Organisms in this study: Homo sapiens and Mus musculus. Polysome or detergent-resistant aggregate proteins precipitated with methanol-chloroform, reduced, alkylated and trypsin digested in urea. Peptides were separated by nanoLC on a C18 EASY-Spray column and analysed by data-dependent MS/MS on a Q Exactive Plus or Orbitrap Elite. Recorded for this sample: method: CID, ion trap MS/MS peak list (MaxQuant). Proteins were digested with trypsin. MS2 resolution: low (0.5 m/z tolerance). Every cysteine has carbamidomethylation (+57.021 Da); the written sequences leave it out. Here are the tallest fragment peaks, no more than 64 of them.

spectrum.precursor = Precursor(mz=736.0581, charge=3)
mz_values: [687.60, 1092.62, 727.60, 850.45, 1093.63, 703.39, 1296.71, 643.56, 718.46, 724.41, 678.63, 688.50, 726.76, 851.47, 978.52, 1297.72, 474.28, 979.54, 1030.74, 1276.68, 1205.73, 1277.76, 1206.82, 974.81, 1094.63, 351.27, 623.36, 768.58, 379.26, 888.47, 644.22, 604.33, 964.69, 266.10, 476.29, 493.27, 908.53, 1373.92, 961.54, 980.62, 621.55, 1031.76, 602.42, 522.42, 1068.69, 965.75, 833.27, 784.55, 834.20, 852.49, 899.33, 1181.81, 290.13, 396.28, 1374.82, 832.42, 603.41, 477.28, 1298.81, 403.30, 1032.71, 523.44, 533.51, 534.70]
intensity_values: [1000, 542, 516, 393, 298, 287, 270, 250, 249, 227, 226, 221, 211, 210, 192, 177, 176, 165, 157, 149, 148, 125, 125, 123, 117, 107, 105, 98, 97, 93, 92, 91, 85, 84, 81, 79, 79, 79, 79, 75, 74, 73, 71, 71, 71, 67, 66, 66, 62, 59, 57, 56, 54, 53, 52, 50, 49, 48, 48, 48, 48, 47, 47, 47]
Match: VNDTIQIDLETGK[Carbamyl]ITDFIK (0.85); or something else (0.15)
Modified residues: carbamylation on K13 | Molecular formula: C97H160N24O34 | Explained intensity: 11% | Backbone bonds with an ion: 9 of 18 | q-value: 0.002 | Organism: Homo sapiens | Measured neutral mass: 2205.152 Da
Identified fragments: 522.42 [y4], 533.51 [y9(2+)], 623.36 [y5], 718.46 [y6-H2O], 768.58 [y13(2+)], 784.55 [b7], 832.42 [y14(2+)], 899.33 [b8], 964.69 [y8], 1030.74 [b18(2+)]